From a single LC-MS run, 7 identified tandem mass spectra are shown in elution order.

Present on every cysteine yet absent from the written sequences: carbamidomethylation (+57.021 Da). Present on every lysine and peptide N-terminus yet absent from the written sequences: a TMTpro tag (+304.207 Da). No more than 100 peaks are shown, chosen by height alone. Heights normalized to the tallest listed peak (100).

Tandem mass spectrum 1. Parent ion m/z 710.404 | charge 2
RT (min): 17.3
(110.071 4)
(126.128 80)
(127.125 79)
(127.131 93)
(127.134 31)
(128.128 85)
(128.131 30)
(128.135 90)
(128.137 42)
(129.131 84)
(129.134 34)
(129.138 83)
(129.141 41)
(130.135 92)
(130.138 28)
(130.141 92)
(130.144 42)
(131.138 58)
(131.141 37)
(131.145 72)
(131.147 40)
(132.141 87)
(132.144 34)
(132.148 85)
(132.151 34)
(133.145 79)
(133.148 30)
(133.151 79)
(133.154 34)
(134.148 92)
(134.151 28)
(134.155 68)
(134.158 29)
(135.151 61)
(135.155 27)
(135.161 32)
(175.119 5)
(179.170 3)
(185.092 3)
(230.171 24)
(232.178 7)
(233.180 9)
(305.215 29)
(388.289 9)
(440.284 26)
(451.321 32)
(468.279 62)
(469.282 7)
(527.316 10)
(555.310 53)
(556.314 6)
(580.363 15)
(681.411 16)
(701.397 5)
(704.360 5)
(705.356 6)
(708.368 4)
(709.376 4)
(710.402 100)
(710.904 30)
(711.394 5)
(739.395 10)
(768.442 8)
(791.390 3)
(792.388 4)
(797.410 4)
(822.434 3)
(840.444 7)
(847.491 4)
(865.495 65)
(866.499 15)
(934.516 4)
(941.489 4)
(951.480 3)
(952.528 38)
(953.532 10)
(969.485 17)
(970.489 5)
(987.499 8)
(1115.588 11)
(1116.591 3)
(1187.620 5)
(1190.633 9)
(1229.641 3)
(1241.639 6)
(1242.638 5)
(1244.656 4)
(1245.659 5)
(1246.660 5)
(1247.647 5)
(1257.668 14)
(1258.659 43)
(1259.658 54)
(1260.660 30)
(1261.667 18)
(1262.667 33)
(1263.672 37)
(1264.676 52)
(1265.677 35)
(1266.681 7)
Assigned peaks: 451.321 y1; 580.363 y2; 681.411 y3; 768.442 y4; 865.495 y5; 952.528 y6; 468.279 b1; 555.310 b2; 739.395 b4; 840.444 b5; 969.485 b6; 847.491 y5-H2O; 934.516 y6-H2O; 822.434 b5-H2O; 951.480 b6-H2O; 440.284 a1; 527.316 a2; 941.489 a6; 701.397 parent-H2O++; 710.402 parent++; 185.092 int SP; 305.215 cleaved tag; 126.128 reporter ion; 127.125 reporter ion; 127.131 reporter ion; 127.134 reporter ion; 128.128 reporter ion; 128.131 reporter ion; 128.135 reporter ion; 128.137 reporter ion; 129.131 reporter ion; 129.134 reporter ion; 129.138 reporter ion; 129.141 reporter ion; 130.135 reporter ion; 130.138 reporter ion; 130.141 reporter ion; 130.144 reporter ion; 131.138 reporter ion; 131.141 reporter ion; 131.145 reporter ion; 131.147 reporter ion; 132.141 reporter ion; 132.144 reporter ion; 132.148 reporter ion; 132.151 reporter ion; 133.145 reporter ion; 133.148 reporter ion; 133.151 reporter ion; 133.154 reporter ion; 134.148 reporter ion; 134.151 reporter ion; 134.155 reporter ion; 134.158 reporter ion; 135.151 reporter ion; 135.155 reporter ion; 135.161 reporter ion; 469.282 b1 13C; 556.314 b2 13C; 710.904 parent++ 13C; 866.499 y5 13C; 953.532 y6 13C; 970.489 b6 13C
Ranking: {"YSPSTEK": 0.99}
Backbone bonds with an ion: 6 of 6 | Protein's organism: Homo sapiens

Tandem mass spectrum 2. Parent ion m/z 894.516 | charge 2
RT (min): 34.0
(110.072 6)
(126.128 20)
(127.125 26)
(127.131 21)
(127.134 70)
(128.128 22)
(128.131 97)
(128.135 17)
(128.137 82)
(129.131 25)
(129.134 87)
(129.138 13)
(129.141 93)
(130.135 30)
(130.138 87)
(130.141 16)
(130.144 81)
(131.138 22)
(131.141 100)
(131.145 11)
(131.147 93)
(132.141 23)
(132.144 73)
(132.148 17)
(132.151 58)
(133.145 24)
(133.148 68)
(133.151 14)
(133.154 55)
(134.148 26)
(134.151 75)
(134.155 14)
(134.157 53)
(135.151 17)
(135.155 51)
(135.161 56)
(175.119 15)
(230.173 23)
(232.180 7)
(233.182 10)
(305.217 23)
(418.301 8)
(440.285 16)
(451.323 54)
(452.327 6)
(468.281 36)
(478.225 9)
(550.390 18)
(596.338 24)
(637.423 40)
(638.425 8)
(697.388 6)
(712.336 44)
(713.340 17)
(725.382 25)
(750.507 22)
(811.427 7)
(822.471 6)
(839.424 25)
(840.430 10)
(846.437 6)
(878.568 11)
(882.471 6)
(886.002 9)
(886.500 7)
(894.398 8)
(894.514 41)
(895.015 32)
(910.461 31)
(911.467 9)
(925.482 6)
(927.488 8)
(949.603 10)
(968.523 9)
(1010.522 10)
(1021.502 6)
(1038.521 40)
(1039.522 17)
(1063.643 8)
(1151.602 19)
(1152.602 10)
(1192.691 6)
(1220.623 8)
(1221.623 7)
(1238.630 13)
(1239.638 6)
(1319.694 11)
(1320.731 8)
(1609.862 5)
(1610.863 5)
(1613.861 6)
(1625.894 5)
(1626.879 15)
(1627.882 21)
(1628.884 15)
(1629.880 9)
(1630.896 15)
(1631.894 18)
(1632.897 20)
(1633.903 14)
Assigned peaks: 451.323 y1; 550.390 y2; 637.423 y3; 750.507 y4; 878.568 y5; 949.603 y6; 1063.643 y7; 1192.691 y8; 468.281 b1; 596.338 b2; 725.382 b3; 839.424 b4; 910.461 b5; 1038.521 b6; 1151.602 b7; 1238.630 b8; 1021.502 b6-NH3; 1220.623 b8-H2O; 1319.694 b9-H2O; 440.285 a1; 697.388 a3; 811.427 a4; 882.471 a5; 1010.522 a6; 886.002 parent-NH3++; 894.514 parent++; 305.217 cleaved tag; 126.128 reporter ion; 127.125 reporter ion; 127.131 reporter ion; 127.134 reporter ion; 128.128 reporter ion; 128.131 reporter ion; 128.135 reporter ion; 128.137 reporter ion; 129.131 reporter ion; 129.134 reporter ion; 129.138 reporter ion; 129.141 reporter ion; 130.135 reporter ion; 130.138 reporter ion; 130.141 reporter ion; 130.144 reporter ion; 131.138 reporter ion; 131.141 reporter ion; 131.145 reporter ion; 131.147 reporter ion; 132.141 reporter ion; 132.144 reporter ion; 132.148 reporter ion; 132.151 reporter ion; 133.145 reporter ion; 133.148 reporter ion; 133.151 reporter ion; 133.154 reporter ion; 134.148 reporter ion; 134.151 reporter ion; 134.155 reporter ion; 134.157 reporter ion; 135.151 reporter ion; 135.155 reporter ion; 135.161 reporter ion; 452.327 y1 13C; 638.425 y3 13C; 840.430 b4 13C; 886.500 parent-NH3++ 13C; 895.015 parent++ 13C; 911.467 b5 13C; 1039.522 b6 13C; 1152.602 b7 13C; 1221.623 b8-H2O 13C; 1239.638 b8 13C
Ranking: {"YQENAQLSVK": 0.99}
Backbone bonds with an ion: 9 of 9 | Protein's organism: Homo sapiens

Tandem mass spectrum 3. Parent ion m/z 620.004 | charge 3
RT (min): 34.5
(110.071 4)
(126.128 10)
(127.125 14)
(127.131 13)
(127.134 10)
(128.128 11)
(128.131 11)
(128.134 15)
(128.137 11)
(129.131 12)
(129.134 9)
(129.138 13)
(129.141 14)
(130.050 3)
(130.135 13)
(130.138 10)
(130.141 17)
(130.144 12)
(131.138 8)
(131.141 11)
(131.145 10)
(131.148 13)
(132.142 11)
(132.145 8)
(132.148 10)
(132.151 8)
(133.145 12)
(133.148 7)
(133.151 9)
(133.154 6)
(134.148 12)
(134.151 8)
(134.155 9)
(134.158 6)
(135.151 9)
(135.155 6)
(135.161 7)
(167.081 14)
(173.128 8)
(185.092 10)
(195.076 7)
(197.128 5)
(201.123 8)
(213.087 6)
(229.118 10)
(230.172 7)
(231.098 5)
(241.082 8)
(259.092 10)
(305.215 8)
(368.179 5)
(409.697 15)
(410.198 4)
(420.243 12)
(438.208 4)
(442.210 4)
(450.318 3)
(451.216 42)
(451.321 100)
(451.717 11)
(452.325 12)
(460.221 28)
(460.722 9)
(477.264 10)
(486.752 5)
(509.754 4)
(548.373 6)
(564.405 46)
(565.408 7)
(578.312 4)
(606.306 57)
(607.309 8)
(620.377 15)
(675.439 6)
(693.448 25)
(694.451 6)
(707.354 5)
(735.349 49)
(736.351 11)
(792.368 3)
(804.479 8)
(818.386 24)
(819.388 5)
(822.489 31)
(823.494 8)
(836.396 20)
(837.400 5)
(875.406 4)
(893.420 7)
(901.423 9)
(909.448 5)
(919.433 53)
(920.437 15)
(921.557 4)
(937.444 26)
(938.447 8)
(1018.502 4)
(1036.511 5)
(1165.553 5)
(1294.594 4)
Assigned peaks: 451.321 y1; 564.405 y2; 693.448 y3; 822.489 y4; 921.557 y5; 420.243 b1; 477.264 b2; 606.306 b3; 735.349 b4; 836.396 b5; 937.444 b6; 1036.511 b7; 1165.553 b8; 1294.594 b9; 675.439 y3-H2O; 804.479 y4-H2O; 818.386 b5-H2O; 919.433 b6-H2O; 1018.502 b7-H2O; 578.312 a3; 707.354 a4; 909.448 a6; 173.128 int TV-CO; 201.123 int TV; 213.087 int ET-H2O; 229.118 int VE; 231.098 int ET; 241.082 int EE-H2O; 259.092 int EE; 305.215 cleaved tag; 126.128 reporter ion; 127.125 reporter ion; 127.131 reporter ion; 127.134 reporter ion; 128.128 reporter ion; 128.131 reporter ion; 128.134 reporter ion; 128.137 reporter ion; 129.131 reporter ion; 129.134 reporter ion; 129.138 reporter ion; 129.141 reporter ion; 130.135 reporter ion; 130.138 reporter ion; 130.141 reporter ion; 130.144 reporter ion; 131.138 reporter ion; 131.141 reporter ion; 131.145 reporter ion; 131.148 reporter ion; 132.142 reporter ion; 132.145 reporter ion; 132.148 reporter ion; 132.151 reporter ion; 133.145 reporter ion; 133.148 reporter ion; 133.151 reporter ion; 133.154 reporter ion; 134.148 reporter ion; 134.151 reporter ion; 134.155 reporter ion; 134.158 reporter ion; 135.151 reporter ion; 135.155 reporter ion; 135.161 reporter ion; 452.325 y1 13C; 565.408 y2 13C; 607.309 b3 13C; 694.451 y3 13C; 736.351 b4 13C; 819.388 b5-H2O 13C; 823.494 y4 13C; 837.400 b5 13C; 920.437 b6-H2O 13C; 938.447 b6 13C
Ranking: {"DGEETTVEEIK": 0.99}
Backbone bonds with an ion: 10 of 10 | Protein's organism: Homo sapiens

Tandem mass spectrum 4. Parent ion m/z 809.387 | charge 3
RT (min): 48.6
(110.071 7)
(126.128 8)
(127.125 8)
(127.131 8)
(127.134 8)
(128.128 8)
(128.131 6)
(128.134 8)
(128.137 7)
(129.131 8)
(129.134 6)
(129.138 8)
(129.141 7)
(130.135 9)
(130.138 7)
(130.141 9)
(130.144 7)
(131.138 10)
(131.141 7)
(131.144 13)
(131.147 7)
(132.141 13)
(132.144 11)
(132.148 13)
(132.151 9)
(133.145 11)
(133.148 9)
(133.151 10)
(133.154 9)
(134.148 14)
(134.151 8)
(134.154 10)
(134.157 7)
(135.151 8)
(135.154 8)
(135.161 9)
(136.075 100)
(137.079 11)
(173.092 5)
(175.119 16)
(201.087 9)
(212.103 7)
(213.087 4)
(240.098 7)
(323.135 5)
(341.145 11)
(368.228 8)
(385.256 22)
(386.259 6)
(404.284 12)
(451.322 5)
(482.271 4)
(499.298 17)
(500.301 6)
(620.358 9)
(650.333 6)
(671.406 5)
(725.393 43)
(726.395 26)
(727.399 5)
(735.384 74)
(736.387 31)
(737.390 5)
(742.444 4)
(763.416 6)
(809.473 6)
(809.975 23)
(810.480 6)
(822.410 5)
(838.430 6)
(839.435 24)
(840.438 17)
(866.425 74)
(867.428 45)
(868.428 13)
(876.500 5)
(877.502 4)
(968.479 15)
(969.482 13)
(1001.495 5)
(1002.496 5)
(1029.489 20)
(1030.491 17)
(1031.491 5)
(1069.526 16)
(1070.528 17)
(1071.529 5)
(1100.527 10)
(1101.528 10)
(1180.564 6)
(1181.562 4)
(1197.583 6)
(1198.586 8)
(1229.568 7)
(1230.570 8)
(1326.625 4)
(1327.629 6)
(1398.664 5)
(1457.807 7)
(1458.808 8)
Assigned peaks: 175.119 y1; 385.256 y3; 499.298 y4; 725.393 y6; 839.435 y7; 968.479 y8; 1069.526 y9; 1197.583 y10; 1326.625 y11; 404.284 b1; 620.358 b3; 735.384 b4; 866.425 b5; 1029.489 b6; 1100.527 b7; 1229.568 b8; 368.228 y3-NH3; 482.271 y4-NH3; 822.410 y7-NH3; 1180.564 y10-NH3; 838.430 a5; 1001.495 a6; 173.092 int AE-CO; 201.087 int AE; 212.103 int NP; 323.135 int ENP-H2O; 341.145 int ENP; 136.075 immonium Y; 126.128 reporter ion; 127.125 reporter ion; 127.131 reporter ion; 127.134 reporter ion; 128.128 reporter ion; 128.131 reporter ion; 128.134 reporter ion; 128.137 reporter ion; 129.131 reporter ion; 129.134 reporter ion; 129.138 reporter ion; 129.141 reporter ion; 130.135 reporter ion; 130.138 reporter ion; 130.141 reporter ion; 130.144 reporter ion; 131.138 reporter ion; 131.141 reporter ion; 131.144 reporter ion; 131.147 reporter ion; 132.141 reporter ion; 132.144 reporter ion; 132.148 reporter ion; 132.151 reporter ion; 133.145 reporter ion; 133.148 reporter ion; 133.151 reporter ion; 133.154 reporter ion; 134.148 reporter ion; 134.151 reporter ion; 134.154 reporter ion; 134.157 reporter ion; 135.151 reporter ion; 135.154 reporter ion; 135.161 reporter ion; 137.079 immonium Y 13C; 386.259 y3 13C; 500.301 y4 13C; 726.395 y6 13C; 727.399 y6 13C2; 736.387 b4 13C; 737.390 b4 13C2; 840.438 y7 13C; 867.428 b5 13C; 868.428 b5 13C2; 969.482 y8 13C; 1002.496 a6 13C; 1030.491 b6 13C; 1031.491 b6 13C2; 1070.528 y9 13C; 1071.529 y9 13C2; 1101.528 b7 13C; 1181.562 y10-NH3 13C; 1198.586 y10 13C; 1230.570 b8 13C; 1327.629 y11 13C
Ranking: {"VTDDMYAEQTENPENPLR": 0.99}
Backbone bonds with an ion: 14 of 17 | Protein's organism: Homo sapiens

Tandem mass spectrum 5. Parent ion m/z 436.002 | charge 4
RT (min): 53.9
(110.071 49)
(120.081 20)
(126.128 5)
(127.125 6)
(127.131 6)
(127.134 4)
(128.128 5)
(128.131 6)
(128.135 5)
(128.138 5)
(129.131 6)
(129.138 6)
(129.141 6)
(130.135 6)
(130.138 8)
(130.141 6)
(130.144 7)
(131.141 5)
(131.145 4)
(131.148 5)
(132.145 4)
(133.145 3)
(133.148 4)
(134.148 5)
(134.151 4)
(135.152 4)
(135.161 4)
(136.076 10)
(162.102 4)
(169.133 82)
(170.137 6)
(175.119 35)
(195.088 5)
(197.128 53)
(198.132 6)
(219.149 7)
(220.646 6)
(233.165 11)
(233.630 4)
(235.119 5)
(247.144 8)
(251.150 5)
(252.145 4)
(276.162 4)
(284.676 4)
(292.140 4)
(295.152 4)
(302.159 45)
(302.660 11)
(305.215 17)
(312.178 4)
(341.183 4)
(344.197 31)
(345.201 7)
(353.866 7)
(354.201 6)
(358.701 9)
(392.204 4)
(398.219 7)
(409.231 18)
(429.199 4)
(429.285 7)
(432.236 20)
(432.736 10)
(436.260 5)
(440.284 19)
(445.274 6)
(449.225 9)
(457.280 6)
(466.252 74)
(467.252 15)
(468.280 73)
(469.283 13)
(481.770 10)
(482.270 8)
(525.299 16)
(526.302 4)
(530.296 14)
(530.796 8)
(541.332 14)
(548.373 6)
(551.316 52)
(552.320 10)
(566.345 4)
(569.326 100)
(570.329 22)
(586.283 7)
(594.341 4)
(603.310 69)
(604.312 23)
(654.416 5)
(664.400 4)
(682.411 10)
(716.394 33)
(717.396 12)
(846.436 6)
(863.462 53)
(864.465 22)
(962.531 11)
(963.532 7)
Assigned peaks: 175.119 y1; 312.178 y2; 409.231 y3; 466.252 y4; 233.630 y4++; 603.310 y5; 302.159 y5++; 716.394 y6; 358.701 y6++; 863.462 y7; 432.236 y7++; 962.531 y8; 481.770 y8++; 530.296 y9++; 353.866 y9+++; 468.280 b1; 569.326 b2; 682.411 b3; 295.152 y2-NH3; 392.204 y3-NH3; 449.225 y4-NH3; 586.283 y5-NH3; 846.436 y7-NH3; 551.316 b2-H2O; 664.400 b3-H2O; 440.284 a1; 541.332 a2; 654.416 a3; 169.133 int PV-CO; 195.088 int HG; 197.128 int PV; 219.149 int VF-CO; 235.119 int PH; 247.144 int VF; 251.150 int LH; 292.140 int HGP; 344.197 int PVF; 398.219 int FLH; 429.199 int HGPH; 457.280 int LPVF; 594.341 int PVFLH; 110.071 immonium H; 120.081 immonium F; 136.076 immonium Y; 305.215 cleaved tag; 126.128 reporter ion; 127.125 reporter ion; 127.131 reporter ion; 127.134 reporter ion; 128.128 reporter ion; 128.131 reporter ion; 128.135 reporter ion; 128.138 reporter ion; 129.131 reporter ion; 129.138 reporter ion; 129.141 reporter ion; 130.135 reporter ion; 130.138 reporter ion; 130.141 reporter ion; 130.144 reporter ion; 131.141 reporter ion; 131.145 reporter ion; 131.148 reporter ion; 132.145 reporter ion; 133.145 reporter ion; 133.148 reporter ion; 134.148 reporter ion; 134.151 reporter ion; 135.152 reporter ion; 135.161 reporter ion; 170.137 int PV-CO 13C; 198.132 int PV 13C; 302.660 y5++ 13C; 345.201 int PVF 13C; 354.201 y9+++ 13C; 432.736 y7++ 13C; 467.252 y4 13C; 469.283 b1 13C; 482.270 y8++ 13C; 530.796 y9++ 13C; 552.320 b2-H2O 13C; 570.329 b2 13C; 604.312 y5 13C; 717.396 y6 13C; 864.465 y7 13C; 963.532 y8 13C
Ranking: {"YTLPVFLHGPHR": 0.99}
Backbone bonds with an ion: 11 of 11 | Protein's organism: Homo sapiens

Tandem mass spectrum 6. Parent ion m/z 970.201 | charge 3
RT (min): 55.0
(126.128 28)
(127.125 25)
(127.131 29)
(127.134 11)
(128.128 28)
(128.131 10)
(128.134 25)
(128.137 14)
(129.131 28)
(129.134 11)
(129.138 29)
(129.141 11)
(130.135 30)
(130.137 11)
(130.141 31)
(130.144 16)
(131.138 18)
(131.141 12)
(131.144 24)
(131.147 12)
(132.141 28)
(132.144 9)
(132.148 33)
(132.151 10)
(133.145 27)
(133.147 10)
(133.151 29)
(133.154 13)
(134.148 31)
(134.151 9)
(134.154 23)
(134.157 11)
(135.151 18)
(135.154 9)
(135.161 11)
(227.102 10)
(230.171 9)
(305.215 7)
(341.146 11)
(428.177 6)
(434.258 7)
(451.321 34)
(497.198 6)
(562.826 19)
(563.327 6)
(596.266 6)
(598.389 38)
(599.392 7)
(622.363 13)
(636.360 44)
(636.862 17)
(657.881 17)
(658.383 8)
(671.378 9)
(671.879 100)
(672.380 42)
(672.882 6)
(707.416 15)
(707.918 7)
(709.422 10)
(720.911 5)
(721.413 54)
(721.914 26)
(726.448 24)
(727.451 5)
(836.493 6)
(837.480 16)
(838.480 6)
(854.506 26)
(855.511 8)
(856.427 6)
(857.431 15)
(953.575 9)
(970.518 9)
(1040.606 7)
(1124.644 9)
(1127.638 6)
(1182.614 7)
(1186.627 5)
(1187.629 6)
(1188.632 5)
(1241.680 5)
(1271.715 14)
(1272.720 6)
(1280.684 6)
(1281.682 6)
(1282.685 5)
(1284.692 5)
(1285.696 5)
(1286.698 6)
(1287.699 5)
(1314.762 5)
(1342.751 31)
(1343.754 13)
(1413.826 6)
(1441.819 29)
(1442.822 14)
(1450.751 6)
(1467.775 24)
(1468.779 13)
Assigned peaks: 451.321 y1; 598.389 y2; 726.448 y3; 854.506 y4; 953.575 y5; 1040.606 y6; 1127.638 y7; 1241.680 y8; 1467.775 y10; 434.258 b1; 1124.644 b4; 562.826 b4++; 1271.715 b5; 636.360 b5++; 1342.751 b6; 671.879 b6++; 1441.819 b7; 721.413 b7++; 709.422 y3-NH3; 836.493 y4-H2O; 837.480 y4-NH3; 1450.751 y10-NH3; 1314.762 a6; 1413.826 a7; 227.102 int PE; 341.146 int PEN; 428.177 int PENS; 305.215 cleaved tag; 126.128 reporter ion; 127.125 reporter ion; 127.131 reporter ion; 127.134 reporter ion; 128.128 reporter ion; 128.131 reporter ion; 128.134 reporter ion; 128.137 reporter ion; 129.131 reporter ion; 129.134 reporter ion; 129.138 reporter ion; 129.141 reporter ion; 130.135 reporter ion; 130.137 reporter ion; 130.141 reporter ion; 130.144 reporter ion; 131.138 reporter ion; 131.141 reporter ion; 131.144 reporter ion; 131.147 reporter ion; 132.141 reporter ion; 132.144 reporter ion; 132.148 reporter ion; 132.151 reporter ion; 133.145 reporter ion; 133.147 reporter ion; 133.151 reporter ion; 133.154 reporter ion; 134.148 reporter ion; 134.151 reporter ion; 134.154 reporter ion; 134.157 reporter ion; 135.151 reporter ion; 135.154 reporter ion; 135.161 reporter ion; 563.327 b4++ 13C; 599.392 y2 13C; 636.862 b5++ 13C; 672.380 b6++ 13C; 672.882 b6++ 13C2; 721.914 b7++ 13C; 727.451 y3 13C; 838.480 y4-NH3 13C; 855.511 y4 13C; 1272.720 b5 13C; 1343.754 b6 13C; 1442.822 b7 13C; 1468.779 y10 13C
Ranking: {"EKEEFAVPENSSVQQFK": 0.99}
Backbone bonds with an ion: 13 of 16

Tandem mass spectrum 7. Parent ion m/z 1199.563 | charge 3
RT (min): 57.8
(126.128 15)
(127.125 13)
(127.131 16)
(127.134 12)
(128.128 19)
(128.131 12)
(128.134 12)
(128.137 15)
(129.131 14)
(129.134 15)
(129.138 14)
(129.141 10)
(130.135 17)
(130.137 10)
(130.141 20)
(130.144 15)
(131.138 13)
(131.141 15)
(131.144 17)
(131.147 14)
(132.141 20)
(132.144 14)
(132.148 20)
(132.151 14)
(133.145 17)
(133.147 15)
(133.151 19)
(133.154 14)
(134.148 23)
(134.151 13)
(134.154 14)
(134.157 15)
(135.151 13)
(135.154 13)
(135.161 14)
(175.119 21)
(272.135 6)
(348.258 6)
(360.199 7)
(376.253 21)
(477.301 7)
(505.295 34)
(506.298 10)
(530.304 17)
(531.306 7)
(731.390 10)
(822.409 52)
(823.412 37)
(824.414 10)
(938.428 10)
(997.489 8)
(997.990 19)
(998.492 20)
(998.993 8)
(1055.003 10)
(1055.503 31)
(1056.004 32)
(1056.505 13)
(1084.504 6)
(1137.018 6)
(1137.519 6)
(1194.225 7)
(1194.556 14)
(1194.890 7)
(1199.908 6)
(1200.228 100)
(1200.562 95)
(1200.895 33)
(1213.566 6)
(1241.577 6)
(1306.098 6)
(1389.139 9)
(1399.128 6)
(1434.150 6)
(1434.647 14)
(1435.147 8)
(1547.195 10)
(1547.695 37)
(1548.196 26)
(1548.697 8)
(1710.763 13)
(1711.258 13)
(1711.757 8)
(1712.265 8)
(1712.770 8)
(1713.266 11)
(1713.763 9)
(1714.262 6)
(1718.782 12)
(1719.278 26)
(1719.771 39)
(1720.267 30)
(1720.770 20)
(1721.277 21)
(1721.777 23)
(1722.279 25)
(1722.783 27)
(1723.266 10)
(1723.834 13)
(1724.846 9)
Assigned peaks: 175.119 y1; 360.199 y3; 530.304 y5; 822.409 y7; 1084.504 y9; 997.489 y18++; 1055.003 y19++; 376.253 b1; 505.295 b2; 731.390 b4; 272.135 y2-NH3; 348.258 a1; 477.301 a2; 126.128 reporter ion; 127.125 reporter ion; 127.131 reporter ion; 127.134 reporter ion; 128.128 reporter ion; 128.131 reporter ion; 128.134 reporter ion; 128.137 reporter ion; 129.131 reporter ion; 129.134 reporter ion; 129.138 reporter ion; 129.141 reporter ion; 130.135 reporter ion; 130.137 reporter ion; 130.141 reporter ion; 130.144 reporter ion; 131.138 reporter ion; 131.141 reporter ion; 131.144 reporter ion; 131.147 reporter ion; 132.141 reporter ion; 132.144 reporter ion; 132.148 reporter ion; 132.151 reporter ion; 133.145 reporter ion; 133.147 reporter ion; 133.151 reporter ion; 133.154 reporter ion; 134.148 reporter ion; 134.151 reporter ion; 134.154 reporter ion; 134.157 reporter ion; 135.151 reporter ion; 135.154 reporter ion; 135.161 reporter ion; 506.298 b2 13C; 531.306 y5 13C; 823.412 y7 13C; 824.414 y7 13C2
Ranking: {"AEPEAGEEQAGDDRDSGGPVLQFDYEAVANR": 0.99}
Backbone bonds with an ion: 10 of 30 | Protein's organism: Homo sapiens

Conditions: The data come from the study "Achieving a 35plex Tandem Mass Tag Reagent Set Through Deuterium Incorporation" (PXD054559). Source organism: Homo sapiens. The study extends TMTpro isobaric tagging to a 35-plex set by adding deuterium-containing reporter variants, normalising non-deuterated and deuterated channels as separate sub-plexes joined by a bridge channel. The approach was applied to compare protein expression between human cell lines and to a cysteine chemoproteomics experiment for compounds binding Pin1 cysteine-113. Sample details: material: cells. Digestion enzyme: trypsin. Fragmentation was carried out by HCD.